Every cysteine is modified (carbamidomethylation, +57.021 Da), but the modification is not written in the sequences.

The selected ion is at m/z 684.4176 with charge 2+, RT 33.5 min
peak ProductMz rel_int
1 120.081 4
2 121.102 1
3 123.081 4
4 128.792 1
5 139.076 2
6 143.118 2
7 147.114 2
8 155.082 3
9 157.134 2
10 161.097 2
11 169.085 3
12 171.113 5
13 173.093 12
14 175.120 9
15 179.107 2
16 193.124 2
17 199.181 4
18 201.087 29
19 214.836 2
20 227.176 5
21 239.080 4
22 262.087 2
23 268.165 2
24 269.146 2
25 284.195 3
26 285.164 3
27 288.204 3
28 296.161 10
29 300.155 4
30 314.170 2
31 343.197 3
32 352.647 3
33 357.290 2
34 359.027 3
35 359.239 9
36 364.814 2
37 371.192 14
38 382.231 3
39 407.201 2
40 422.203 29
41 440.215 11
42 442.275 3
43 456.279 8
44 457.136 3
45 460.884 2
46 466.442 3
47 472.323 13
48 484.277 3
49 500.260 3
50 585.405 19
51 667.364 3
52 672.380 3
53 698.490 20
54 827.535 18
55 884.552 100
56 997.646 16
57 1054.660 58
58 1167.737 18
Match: AQ[+0.9840]LGLGEIILAIR
Confidence in the match: 99%
Theoretical neutral mass: 1366.8184 Da
Residues whose order the peaks leave open: A1-Q2
Annotation: y1 (175.120), y2 (288.204), y3 (359.239), y4 (472.323), y5 (585.405), y6 (698.490), y7 (827.535), y8 (884.552), y9 (997.646), y10 (1054.660), y11 (1167.737), b2 (201.087), b3 (314.170), b4 (371.192), b5 (484.277), b3-H2O (296.161), a2 (173.093), a4 (343.197), a5 (456.279), int. LG-CO (143.118), int. LG (171.113), int. II-CO (199.181), int. II (227.176), int. LGL (284.195), int. Q[+0.9840]LG (300.155)

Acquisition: The sample material stems from Homo sapiens. Sample conditions: run type: fraction series; strain: HEK293; material: cells; fraction: 15. Protease: trypsin. Fragmentation | HCD.